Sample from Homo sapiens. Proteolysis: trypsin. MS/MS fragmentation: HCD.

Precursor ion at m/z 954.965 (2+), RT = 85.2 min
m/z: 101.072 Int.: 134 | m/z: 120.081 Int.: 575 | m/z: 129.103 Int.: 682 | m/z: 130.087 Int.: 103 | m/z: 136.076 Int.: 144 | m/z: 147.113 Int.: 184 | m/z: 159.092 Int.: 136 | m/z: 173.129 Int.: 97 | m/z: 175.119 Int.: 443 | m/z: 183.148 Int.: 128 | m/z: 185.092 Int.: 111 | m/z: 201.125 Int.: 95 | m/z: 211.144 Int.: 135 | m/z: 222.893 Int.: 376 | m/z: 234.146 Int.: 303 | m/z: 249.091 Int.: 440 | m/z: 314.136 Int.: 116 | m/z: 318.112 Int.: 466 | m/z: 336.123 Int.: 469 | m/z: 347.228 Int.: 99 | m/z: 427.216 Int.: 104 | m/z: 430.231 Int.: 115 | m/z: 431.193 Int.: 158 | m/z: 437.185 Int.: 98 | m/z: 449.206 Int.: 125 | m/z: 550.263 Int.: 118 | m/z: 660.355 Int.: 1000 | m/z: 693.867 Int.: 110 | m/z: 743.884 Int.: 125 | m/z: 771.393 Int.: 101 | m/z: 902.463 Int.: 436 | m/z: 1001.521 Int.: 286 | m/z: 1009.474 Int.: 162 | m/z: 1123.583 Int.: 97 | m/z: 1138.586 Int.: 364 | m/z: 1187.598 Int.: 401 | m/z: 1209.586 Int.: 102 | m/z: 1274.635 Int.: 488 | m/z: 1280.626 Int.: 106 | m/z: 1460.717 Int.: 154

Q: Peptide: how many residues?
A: Peptide length = 16 residues.

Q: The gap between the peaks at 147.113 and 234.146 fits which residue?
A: The two peaks differ by 87.033; this matches serine (S), residue mass 87.032.

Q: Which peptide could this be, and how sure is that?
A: TM(ox)SLWSWVNQPSELSK - 99%

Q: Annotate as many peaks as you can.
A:
660.355 → y6
129.103 → y1-18
1274.635 → y11
336.123 → b3
318.112 → b3-18
249.091 → b2
902.463 → y8
1187.598 → y10
234.146 → y2
1001.521 → y9
147.113 → y1
431.193 → b4-18
1460.717 → y12
159.092 → imm. W
101.072 → imm. Q
449.206 → b4
314.136 → PSE internal
185.092 → b2-64
427.216 → PSEL internal
130.087 → y1-17
771.393 → y7-17
347.228 → y3
173.129 → SL-28 internal
201.125 → SL internal

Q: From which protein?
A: Myotubularin-related protein 9 (MTMR9, Q96QG7), residues 454 to 469.